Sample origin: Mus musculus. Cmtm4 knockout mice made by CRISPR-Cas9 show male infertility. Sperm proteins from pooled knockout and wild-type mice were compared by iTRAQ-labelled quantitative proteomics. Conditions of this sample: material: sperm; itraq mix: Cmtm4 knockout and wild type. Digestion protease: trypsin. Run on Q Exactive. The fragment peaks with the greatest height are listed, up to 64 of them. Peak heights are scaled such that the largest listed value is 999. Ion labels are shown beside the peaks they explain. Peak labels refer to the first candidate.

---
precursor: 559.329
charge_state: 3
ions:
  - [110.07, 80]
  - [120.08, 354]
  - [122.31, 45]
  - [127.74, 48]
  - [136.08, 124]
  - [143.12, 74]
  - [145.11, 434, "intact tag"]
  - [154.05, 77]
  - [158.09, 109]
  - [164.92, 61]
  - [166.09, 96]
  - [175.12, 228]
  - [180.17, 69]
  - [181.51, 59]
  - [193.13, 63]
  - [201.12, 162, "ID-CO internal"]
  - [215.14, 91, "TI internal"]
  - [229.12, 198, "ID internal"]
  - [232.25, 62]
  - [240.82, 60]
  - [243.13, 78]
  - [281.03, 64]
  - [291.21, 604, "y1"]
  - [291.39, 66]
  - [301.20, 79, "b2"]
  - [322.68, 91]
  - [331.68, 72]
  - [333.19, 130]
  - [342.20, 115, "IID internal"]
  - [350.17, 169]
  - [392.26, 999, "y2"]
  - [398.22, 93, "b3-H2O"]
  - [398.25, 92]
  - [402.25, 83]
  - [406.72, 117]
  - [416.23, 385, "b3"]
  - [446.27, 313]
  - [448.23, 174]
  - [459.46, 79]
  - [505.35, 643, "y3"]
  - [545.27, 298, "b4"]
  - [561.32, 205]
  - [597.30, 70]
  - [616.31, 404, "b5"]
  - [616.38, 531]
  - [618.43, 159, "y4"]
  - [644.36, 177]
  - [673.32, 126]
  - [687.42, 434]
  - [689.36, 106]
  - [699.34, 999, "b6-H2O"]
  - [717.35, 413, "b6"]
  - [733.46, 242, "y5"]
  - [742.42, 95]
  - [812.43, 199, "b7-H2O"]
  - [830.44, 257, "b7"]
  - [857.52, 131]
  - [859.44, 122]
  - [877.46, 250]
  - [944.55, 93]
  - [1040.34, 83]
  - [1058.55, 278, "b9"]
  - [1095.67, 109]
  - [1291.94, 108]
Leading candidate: (+144.10)-GVDEATIIDILTK(+144.10) (0.99)
Molecular formula: C69[13C]6H130N16[15N]2O24; Explained intensity: 55%; Source protein: Annexin A1 (Anxa1, P10107); Organism: Mus musculus; Precursor neutral mass: 1674.965 Da